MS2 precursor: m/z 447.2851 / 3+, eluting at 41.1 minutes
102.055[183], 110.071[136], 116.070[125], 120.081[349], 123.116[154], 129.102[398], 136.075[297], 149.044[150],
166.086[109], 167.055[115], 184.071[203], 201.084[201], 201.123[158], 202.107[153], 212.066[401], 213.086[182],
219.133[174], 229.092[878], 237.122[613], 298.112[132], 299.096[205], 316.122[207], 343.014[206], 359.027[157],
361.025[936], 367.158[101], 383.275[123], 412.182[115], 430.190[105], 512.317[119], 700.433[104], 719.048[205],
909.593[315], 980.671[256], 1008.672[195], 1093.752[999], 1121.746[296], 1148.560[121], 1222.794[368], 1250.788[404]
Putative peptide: RLLEKIRVLEA
Conf.: very strong
Alternative assignments: n/a
PTMs: none
Molecular formula: C60H110N18O16
Cleavages seen: 7 of 10
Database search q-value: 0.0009
Order not shown by the fragments: R1-L3, I6-R7
Peak labels: 700.433 is y_6; 383.275 is b_3 +RLL; 512.317 is b_4 +E; 909.593 is b_7 +KIR; 1008.672 is b_8 +V; 1121.746 is b_9 +L; 1250.788 is b_10 +E; 201.084 is y_2-H2O; 980.671 is a_8; 1093.752 is a_9; 1222.794 is a_10; 102.055 is immonium E

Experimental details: Organism of origin: Homo sapiens. Which protease was used? None; the peptides were measured undigested. MS/MS acquired on Q Exactive.